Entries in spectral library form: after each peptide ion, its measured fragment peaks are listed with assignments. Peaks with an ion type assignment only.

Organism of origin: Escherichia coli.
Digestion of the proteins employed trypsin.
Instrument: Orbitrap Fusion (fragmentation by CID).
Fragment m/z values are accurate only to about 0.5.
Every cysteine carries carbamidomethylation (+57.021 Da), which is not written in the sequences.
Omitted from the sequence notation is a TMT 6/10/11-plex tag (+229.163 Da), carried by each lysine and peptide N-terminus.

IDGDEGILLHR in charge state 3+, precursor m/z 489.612
1042.5[7] (b8)
930.4[7] (b7 isotope)
929.5[46] (b7)
817.3[25] (b6 isotope)
816.4[83] (b6)
759.3[13] (b5)
708.4[10] (y6)
651.3[9] (y5)
646.9[18] (b10²⁺)
631.4[10] (b4 isotope)
630.3[38] (b4)
539.4[28] (y4 isotope)
538.3[100] (y4)
483.6[20] (precursor-H2O³⁺)
465.3[12] (b7²⁺)
458.1[11] (b2)
425.4[87] (y3)
419.3[23] (y7²⁺)
410.2[29] (y7-H2O²⁺)
408.7[11] (b6²⁺)
371.3[8] (b5-H2O²⁺)
354.8[23] (y6²⁺)
312.1[30] (y2)
269.6[13] (y4²⁺)
175.0[9] (y1)
Confidence: confident, 99%

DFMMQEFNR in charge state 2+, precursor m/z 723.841
1273.6[6] (b8 isotope)
1272.5[30] (b8)
1158.5[26] (b7)
1103.5[17] (y8 isotope)
1102.4[81] (y8)
1012.3[15] (b6 isotope)
1011.5[100] (b6)
983.4[12] (a6)
955.4[30] (y7)
883.5[7] (b5 isotope)
882.4[48] (b5)
854.5[9] (a5)
825.3[7] (y6 isotope)
824.4[20] (y6)
755.4[8] (b4 isotope)
754.3[38] (b4)
715.2[99] (precursor-H2O²⁺)
693.2[13] (y5)
623.3[48] (b3)
565.3[9] (y4)
492.2[18] (b2)
464.4[9] (a2)
436.2[31] (y3)
419.1[6] (y3-NH3)
345.2[34] (b1)
Confidence: confident, 99%